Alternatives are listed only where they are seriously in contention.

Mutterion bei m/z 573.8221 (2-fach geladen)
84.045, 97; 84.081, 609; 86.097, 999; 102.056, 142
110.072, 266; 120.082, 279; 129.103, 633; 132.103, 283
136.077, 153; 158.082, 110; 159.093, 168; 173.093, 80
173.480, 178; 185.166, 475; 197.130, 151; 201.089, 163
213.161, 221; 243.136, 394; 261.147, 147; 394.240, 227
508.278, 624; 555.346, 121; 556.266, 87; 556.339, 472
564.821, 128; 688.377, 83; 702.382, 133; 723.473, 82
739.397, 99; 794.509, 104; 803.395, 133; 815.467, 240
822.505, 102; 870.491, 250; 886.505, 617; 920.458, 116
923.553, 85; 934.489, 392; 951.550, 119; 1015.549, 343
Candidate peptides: {"VLWRM[Oxidation]IAEL": "secure"}
Modified residues: oxidation on M5; Error: +2.6 ppm; Intensity explained: 62%; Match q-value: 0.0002; Protein match: E3 ubiquitin-protein ligase TRIM68 (TRIM68, Q6AZZ1); Precursor neutral mass: 1145.630 Da; Order not fixed by the main ion series: V1-L2, W3-R4
Explained peaks:
E-H2O immonium: 84.045
L/I immonium: 86.097
E immonium: 102.056
y1: 132.103
W immonium: 159.093
internal-AE-CO: 173.093
a2: 185.166
internal-AE: 201.089
b2: 213.161
y2-H2O: 243.136
y2: 261.147
b8++: 508.278
b4: 555.346
prec-H2O++: 564.821
b5: 702.382
b6: 815.467
b7-CH4SO: 822.505
y7-CH4SO: 870.491
b7: 886.505
y7: 934.489
b8-CH4SO: 951.550
b8: 1015.549

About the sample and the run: Taxon: Homo sapiens. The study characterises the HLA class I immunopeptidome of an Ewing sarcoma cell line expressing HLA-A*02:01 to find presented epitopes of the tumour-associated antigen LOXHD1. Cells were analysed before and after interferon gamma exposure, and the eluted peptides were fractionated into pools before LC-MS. Conditions of this sample: run type: fraction series; strain: SK-N-MC expressing HLA-A*02:01; material: cells; health: Ewing sarcoma; treatment: interferon gamma; dose: 100 IU/mL; time: 24 h; extract: HLA class I peptides (bb7.2 immunoprecipitation); fraction: 4. No protease digestion was performed before the peptides were measured. These are HCD spectra acquired on Orbitrap Fusion.